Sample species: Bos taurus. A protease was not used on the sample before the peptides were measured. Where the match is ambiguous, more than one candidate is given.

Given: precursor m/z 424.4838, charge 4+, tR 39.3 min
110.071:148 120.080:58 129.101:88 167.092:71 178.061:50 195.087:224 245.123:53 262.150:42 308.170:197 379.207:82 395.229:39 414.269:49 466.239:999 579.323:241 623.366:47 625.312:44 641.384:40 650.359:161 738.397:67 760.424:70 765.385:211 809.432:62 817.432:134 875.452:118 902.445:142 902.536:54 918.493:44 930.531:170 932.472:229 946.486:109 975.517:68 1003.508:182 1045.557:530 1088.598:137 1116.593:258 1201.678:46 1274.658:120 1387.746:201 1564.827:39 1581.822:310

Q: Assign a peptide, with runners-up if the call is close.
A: LGHLKIMHDAIGFRS - 0.99

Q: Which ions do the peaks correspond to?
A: 110.071 [imm H], 120.080 [imm F], 167.092 [GH-CO internal], 195.087 [GH internal], 245.123 [y2-NH3], 262.150 [y2], 308.170 [b3], 466.239 [y4], 579.323 [y5], 650.359 [y6], 765.385 [y7], 902.445 [y8], 902.536 [a8], 930.531 [b8], 1045.557 [b9], 1088.598 [a10], 1116.593 [b10], 1274.658 [y11], 1387.746 [y12], 1581.822 [y14]

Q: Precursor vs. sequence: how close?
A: Calc. m/z 424.4844, error -1.5 ppm.

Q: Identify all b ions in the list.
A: b3, b8, b9 and b10.

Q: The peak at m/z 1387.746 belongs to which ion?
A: m/z 1387.746 represents y12, namely the last 12 residues (LKIMHDAIGFRS), charge 1+.